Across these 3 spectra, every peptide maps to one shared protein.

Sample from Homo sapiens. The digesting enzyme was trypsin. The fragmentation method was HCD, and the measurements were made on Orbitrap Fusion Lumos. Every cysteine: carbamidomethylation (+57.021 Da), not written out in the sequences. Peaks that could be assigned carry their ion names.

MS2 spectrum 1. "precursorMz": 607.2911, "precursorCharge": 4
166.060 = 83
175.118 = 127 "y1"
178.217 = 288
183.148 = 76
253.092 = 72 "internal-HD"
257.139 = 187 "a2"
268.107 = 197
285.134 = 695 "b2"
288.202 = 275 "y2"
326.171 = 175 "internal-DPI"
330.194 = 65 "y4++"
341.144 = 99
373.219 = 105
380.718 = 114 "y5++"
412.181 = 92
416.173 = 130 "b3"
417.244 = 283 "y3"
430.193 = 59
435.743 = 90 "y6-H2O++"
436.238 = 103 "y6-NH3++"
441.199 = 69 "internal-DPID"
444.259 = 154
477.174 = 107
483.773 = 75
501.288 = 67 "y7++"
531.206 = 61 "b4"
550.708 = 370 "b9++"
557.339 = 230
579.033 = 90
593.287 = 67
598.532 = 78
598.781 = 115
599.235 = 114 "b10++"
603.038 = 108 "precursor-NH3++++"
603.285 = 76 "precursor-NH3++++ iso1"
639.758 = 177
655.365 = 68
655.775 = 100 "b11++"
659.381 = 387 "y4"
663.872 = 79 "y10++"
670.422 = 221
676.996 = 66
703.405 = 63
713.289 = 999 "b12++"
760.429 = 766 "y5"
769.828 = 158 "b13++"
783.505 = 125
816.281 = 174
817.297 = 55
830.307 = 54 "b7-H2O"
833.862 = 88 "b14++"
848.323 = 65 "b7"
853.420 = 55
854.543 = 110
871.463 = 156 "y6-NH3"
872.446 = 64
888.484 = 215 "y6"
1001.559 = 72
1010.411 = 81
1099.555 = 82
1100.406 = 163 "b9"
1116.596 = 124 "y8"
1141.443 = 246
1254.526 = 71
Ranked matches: {"FHMDSETHDPIDLQTK[GG]ELR": 0.99}

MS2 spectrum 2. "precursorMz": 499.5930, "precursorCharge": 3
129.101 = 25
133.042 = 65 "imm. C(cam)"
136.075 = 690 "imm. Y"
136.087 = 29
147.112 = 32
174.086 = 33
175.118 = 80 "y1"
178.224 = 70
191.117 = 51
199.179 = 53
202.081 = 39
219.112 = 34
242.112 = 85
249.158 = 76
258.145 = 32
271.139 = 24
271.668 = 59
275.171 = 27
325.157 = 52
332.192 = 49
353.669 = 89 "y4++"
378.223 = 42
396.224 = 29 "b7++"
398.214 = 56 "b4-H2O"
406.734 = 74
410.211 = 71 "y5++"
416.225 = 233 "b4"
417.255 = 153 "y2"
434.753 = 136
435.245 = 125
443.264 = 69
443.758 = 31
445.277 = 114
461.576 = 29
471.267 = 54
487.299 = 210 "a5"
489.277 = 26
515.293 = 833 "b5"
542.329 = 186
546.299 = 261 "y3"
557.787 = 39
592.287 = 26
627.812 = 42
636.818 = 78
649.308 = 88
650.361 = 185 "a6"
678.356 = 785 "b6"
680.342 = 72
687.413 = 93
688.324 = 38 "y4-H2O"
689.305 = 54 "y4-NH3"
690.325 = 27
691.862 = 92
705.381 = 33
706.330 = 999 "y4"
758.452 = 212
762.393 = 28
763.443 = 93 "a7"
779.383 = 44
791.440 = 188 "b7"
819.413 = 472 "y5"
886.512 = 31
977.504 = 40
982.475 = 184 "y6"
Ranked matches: {"RGTTVYLCEK[GG]R": 0.99}

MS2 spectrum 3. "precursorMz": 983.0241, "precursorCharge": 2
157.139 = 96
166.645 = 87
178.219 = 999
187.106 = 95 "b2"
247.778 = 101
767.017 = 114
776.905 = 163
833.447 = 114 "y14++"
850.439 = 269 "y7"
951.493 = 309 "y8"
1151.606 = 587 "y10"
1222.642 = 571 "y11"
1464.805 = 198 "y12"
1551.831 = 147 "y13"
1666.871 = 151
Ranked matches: {"SVINSK[GG]ASLTYAEAQLR": 0.99}

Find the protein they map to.
Exosome complex exonuclease RRP44 (DIS3, Q9Y2L1).

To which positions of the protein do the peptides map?
RGTTVYLCEKR (526-536), SVINSKASLTYAEAQLR (580-596), FHMDSETHDPIDLQTKELR (639-657).

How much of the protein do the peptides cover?
Of 958 residues, they cover 47 (5%).